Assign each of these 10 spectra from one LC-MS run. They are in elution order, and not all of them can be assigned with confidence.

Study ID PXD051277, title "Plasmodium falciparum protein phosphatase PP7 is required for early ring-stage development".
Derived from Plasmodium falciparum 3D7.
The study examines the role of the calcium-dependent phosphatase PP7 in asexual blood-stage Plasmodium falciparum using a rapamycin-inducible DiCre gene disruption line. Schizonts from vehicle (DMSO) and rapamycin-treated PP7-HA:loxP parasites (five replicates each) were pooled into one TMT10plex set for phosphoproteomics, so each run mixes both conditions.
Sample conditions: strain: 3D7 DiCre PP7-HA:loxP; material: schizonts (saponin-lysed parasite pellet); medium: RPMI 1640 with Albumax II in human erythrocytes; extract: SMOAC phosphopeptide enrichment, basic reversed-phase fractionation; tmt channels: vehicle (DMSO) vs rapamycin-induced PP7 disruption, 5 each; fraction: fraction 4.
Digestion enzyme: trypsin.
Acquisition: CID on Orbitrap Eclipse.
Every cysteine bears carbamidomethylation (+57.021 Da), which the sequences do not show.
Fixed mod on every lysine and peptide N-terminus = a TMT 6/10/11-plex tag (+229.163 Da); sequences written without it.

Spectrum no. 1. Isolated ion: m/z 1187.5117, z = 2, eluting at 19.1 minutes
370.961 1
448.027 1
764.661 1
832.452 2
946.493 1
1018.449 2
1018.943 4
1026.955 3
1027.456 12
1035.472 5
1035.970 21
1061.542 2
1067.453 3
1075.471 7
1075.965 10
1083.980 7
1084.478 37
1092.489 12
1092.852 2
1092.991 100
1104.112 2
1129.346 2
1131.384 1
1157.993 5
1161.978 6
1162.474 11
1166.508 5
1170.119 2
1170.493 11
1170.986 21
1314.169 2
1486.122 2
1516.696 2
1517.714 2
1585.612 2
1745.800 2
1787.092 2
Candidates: unidentified

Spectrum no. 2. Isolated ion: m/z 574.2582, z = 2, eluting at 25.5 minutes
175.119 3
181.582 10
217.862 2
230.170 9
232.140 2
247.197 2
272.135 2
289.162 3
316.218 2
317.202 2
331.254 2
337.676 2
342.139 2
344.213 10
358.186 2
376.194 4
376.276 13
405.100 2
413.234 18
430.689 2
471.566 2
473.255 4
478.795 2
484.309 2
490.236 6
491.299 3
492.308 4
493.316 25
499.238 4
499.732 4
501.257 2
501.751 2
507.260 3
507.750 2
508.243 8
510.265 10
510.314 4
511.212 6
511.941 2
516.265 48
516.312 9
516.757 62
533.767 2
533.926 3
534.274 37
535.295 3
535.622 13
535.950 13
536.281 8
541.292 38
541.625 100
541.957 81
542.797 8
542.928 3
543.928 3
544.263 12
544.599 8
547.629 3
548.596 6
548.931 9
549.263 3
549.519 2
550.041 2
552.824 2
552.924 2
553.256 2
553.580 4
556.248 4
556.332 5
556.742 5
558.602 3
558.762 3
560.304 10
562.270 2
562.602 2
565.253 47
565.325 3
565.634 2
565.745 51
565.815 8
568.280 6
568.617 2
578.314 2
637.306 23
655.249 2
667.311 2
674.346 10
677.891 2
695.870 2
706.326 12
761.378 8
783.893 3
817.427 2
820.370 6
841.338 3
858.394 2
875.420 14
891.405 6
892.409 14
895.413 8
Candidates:
1. NS(ph)FNSNR [90%]
Precursor mass error: -0.3 ppm
From protein: Phosphatidate cytidylyltransferase (PF3D7_1409900, Q8ILZ6)
Species: Plasmodium falciparum
Assignments: y1 175.119 | y2 289.162 | y3 376.194 | y4 490.236 | y5 637.306 | b1 344.213 | b2 511.212 | y2-NH3 272.135 | y3-H2O 358.186 | y6-H3PO4 706.326 | b2-H3PO4 413.234 | b3-H3PO4 560.304 | b4-H3PO4 674.346 | b5-H3PO4 761.378 | b5-H2O 841.338 | b6-H3PO4 875.420 | a1 316.218 | parent-H2O²⁺ 565.253 | parent-NH3²⁺ 565.745 | intact tag 230.170

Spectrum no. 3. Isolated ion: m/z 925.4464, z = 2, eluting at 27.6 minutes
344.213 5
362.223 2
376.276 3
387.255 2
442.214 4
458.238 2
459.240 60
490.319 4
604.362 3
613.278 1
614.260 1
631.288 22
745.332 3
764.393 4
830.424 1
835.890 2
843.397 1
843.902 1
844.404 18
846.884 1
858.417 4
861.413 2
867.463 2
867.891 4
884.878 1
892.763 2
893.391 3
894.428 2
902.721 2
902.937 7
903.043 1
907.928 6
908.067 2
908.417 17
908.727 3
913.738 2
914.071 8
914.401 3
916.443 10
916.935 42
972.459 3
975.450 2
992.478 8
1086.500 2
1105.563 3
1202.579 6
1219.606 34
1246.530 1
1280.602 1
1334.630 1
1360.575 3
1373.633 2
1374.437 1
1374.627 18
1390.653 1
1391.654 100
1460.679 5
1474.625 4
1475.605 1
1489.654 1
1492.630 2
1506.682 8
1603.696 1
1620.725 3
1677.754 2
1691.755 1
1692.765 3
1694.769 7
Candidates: unassigned

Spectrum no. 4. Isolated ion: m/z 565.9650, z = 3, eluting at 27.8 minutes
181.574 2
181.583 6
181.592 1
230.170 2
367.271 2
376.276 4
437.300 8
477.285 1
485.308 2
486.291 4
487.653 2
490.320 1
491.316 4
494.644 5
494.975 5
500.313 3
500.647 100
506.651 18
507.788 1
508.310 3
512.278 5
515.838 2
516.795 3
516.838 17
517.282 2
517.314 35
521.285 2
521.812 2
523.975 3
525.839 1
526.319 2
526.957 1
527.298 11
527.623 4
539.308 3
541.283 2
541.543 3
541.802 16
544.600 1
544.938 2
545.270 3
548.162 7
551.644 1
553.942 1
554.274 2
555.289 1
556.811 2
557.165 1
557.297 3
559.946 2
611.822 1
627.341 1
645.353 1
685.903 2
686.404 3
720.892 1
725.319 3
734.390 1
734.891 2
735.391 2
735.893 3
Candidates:
1. RGS(ph)DAS(ph)KK [40%]
2. anything else [60%]
Assignments: y1 376.276 | y2²⁺ 367.271 | y4²⁺ 486.291 | b4 725.319 | y4-H3PO4²⁺ 437.300 | y4-H2O²⁺ 477.285 | b4-H3PO4 627.341 | b7-H3PO4²⁺ 611.822 | intact tag 230.170

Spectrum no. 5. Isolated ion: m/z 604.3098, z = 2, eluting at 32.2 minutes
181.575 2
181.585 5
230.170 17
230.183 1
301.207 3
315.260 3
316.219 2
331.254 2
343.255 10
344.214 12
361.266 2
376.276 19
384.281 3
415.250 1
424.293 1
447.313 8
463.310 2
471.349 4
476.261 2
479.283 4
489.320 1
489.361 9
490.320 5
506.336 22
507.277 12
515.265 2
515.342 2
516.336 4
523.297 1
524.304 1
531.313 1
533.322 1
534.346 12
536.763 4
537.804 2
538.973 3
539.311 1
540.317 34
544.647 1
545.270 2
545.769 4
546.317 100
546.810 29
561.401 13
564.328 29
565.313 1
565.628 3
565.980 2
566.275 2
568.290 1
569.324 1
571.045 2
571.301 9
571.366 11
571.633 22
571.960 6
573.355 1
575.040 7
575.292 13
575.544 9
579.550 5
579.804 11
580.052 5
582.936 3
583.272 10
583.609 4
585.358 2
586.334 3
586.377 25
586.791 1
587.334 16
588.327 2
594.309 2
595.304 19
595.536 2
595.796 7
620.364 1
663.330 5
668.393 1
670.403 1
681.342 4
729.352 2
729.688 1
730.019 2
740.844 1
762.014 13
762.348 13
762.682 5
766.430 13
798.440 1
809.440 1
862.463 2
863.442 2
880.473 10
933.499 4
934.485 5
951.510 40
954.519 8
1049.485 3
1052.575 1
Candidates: none found

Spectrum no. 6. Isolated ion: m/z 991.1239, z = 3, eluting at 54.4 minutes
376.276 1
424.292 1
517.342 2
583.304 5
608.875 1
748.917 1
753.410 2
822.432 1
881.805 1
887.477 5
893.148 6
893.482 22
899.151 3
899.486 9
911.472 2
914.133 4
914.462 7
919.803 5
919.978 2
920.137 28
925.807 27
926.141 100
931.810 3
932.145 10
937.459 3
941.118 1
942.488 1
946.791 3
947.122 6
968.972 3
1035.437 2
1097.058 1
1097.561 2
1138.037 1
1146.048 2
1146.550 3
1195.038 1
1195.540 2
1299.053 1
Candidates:
1. HDTNFNS(ph)LFY(ph)AM(ox)YDNKK [20%]
2. HDTNFNS(ph)LFYAM(ox)Y(ph)DNKK [15%]
3. anything else [65%]
Assignments for the leading candidate: y1 376.276 | y3²⁺ 424.292 | y14²⁺ 1195.038 | b3 583.304 | y14-H3PO4²⁺ 1146.048 | y14-H3PO4²⁺ iso1 1146.550 | y14²⁺ iso1 1195.540

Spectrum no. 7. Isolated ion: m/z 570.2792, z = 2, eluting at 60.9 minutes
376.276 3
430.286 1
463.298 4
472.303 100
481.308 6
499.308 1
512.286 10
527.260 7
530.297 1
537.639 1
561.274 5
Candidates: no reliable match

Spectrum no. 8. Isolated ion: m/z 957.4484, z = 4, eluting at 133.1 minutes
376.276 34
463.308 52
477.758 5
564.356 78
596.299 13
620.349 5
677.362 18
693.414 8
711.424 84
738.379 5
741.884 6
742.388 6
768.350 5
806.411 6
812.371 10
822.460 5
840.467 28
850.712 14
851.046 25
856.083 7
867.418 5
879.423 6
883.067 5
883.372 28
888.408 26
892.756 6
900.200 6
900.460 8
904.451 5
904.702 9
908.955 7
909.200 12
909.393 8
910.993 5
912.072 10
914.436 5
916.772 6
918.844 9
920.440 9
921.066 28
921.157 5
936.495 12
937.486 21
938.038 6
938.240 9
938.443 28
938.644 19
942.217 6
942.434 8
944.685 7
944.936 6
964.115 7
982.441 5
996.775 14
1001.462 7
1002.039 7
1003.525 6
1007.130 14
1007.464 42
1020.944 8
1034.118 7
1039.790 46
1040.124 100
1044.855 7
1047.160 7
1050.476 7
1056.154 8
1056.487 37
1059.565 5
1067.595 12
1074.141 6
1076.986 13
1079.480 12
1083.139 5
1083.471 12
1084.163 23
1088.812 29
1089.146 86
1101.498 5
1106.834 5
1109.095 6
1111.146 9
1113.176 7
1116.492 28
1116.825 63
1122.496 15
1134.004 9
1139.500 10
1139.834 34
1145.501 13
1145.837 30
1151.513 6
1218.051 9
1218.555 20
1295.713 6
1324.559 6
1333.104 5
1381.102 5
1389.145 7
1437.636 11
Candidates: unidentified

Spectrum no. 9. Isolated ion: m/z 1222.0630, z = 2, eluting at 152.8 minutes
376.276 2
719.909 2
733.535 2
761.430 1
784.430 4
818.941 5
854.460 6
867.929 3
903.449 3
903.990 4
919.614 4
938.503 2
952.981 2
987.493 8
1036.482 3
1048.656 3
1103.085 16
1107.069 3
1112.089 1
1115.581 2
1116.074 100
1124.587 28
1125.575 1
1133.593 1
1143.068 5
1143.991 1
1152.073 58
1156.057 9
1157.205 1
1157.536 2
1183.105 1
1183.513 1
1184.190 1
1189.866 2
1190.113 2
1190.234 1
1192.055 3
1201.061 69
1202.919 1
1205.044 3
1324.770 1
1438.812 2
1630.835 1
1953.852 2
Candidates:
1. Y(ph)ECNEENM(ox)EGEKK [35%]
2. anything else [65%]
Assignments: y1 376.276 | y2 733.535 | y4 919.614 | y5 1048.656

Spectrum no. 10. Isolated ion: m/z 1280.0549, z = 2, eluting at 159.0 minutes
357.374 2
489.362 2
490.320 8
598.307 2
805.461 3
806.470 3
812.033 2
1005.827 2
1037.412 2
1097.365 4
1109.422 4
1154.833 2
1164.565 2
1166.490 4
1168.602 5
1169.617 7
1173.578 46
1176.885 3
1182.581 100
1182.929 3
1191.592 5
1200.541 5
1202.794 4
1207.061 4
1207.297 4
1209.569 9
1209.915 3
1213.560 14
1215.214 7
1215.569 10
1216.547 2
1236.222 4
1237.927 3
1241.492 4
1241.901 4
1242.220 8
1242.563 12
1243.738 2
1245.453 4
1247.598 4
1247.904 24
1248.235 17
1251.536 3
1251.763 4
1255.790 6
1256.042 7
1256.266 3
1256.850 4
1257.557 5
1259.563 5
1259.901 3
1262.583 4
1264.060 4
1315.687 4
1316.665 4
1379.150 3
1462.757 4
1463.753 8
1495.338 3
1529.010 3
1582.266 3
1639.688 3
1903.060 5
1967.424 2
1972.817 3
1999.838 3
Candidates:
1. TESS(ph)TS(ph)DFFSFESIDNK [15%]
2. TES(ph)STS(ph)DFFSFESIDNK [10%]
3. TESST(ph)S(ph)DFFSFESIDNK [5%]
4. TES(ph)S(ph)TSDFFSFESIDNK [5%]
5. anything else [65%]
Assignments for the leading candidate: y2 490.320 | y5 805.461 | y8 1168.602 | y9 1315.687 | y10 1462.757 | b7 1097.365 | y5 iso1 806.470